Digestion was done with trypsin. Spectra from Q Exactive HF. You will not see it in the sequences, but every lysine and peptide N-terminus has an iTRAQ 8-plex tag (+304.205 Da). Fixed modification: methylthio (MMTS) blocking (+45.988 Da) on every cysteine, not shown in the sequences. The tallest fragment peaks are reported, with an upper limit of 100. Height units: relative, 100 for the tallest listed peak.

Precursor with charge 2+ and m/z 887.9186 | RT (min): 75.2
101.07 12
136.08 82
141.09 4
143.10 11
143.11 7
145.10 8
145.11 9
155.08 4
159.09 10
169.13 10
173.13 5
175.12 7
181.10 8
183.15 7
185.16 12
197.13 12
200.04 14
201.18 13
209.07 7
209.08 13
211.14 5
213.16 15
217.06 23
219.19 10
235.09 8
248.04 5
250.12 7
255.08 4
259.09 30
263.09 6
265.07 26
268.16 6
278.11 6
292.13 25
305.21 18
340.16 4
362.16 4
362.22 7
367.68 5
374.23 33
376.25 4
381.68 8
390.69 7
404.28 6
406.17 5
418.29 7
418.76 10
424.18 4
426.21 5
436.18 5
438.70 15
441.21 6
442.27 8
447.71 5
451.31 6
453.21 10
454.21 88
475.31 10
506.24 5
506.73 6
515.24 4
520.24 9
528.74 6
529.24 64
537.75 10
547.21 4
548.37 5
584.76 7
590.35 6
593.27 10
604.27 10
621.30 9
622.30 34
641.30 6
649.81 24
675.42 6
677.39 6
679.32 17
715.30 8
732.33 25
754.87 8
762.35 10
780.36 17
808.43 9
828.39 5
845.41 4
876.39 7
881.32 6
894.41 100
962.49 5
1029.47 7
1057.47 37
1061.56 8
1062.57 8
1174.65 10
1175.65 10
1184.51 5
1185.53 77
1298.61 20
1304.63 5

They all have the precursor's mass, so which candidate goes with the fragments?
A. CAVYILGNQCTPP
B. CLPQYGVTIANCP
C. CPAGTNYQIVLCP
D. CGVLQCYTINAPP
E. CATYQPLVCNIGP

Final answer: C, CPAGTNYQIVLCP. Matched b and y ions: 1 for A, 2 for B, 9 for C, 1 for D and 1 for E.

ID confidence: 99%
Fragment matches:
265.07: y2+
454.21: b1+
622.30: b3+
679.32: b4+
780.36: b5+
894.41: b6+
1057.47: b7+
1185.53: b8+
1298.61: b9+
762.35: b5-H2O+
426.21: a1+
1029.47: a7+
362.16: int VLC
406.17: int NYQ
436.18: int GTNY
441.21: int PAGTN
604.27: int PAGTNY
101.07: imm(Q)
136.08: imm(Y)
305.21: tag ion